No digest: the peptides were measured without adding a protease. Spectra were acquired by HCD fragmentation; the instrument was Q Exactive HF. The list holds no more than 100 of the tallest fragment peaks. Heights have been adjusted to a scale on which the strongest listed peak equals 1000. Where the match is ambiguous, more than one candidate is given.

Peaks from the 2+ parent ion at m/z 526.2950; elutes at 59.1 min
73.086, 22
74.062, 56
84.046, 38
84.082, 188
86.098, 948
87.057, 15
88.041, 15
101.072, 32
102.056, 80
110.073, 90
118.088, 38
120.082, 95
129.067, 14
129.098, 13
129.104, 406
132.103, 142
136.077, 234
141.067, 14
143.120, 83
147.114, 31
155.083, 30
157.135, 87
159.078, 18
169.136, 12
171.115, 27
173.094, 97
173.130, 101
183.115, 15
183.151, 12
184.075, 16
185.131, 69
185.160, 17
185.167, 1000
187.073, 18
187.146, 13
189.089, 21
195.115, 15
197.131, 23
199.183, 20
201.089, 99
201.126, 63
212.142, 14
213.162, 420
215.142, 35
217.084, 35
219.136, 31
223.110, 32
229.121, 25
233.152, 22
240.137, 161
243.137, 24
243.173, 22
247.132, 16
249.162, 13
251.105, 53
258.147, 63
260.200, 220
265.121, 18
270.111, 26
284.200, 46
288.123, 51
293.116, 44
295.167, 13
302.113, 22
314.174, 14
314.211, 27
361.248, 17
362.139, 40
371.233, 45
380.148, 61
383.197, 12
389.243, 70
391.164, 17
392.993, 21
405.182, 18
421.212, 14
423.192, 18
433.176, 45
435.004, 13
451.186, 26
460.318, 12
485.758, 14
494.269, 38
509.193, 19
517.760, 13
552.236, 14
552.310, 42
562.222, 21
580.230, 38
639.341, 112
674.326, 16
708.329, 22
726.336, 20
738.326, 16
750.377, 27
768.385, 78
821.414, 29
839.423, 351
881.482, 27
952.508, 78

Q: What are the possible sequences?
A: VLAESYEKI
Chance of being right: 0.99

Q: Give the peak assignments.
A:
m/z 84.05: imm(E-H2O)
m/z 84.08: imm(K-NH3)
m/z 86.10: imm(L/I)
m/z 102.06: imm(E)
m/z 132.10: y1+
m/z 136.08: imm(Y)
m/z 157.14: int(LA-CO)
m/z 173.09: int(AE-CO)
m/z 185.13: int(LA)
m/z 185.17: a2+
m/z 189.09: int(ES-CO)
m/z 201.09: int(AE)
m/z 213.16: b2+
m/z 217.08: int(ES)
m/z 223.11: int(SY-CO)
m/z 240.14: int(EK-H2O)
m/z 243.17: y2-NH3+
m/z 251.11: int(SY)
m/z 258.15: int(EK)
m/z 260.20: y2+
m/z 265.12: int(YE-CO)
m/z 270.11: int(AES-H2O)
m/z 284.20: b3+
m/z 288.12: int(AES)
m/z 293.12: int(YE)
m/z 314.17: int(LAE)
m/z 362.14: int(ESY-H2O)
m/z 371.23: y3-H2O+
m/z 380.15: int(ESY)
m/z 389.24: y3+
m/z 421.21: int(YEK)
m/z 451.19: int(AESY)
m/z 509.19: int(ESYE)
m/z 552.31: y4+
m/z 639.34: y5+
m/z 750.38: y6-H2O+
m/z 768.39: y6+
m/z 821.41: y7-H2O+
m/z 839.42: y7+
m/z 952.51: y8+

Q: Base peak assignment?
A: m/z 185.167 is labelled a2+, which refers to the first 2 residues (VL), charge 1+, minus CO.

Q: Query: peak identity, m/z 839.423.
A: m/z: 839.423 | Ion: y7+ | Description: the last 7 residues (AESYEKI), charge 1+

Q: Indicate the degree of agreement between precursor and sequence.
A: Theory gives m/z 526.2871; the error is then +14.9 ppm.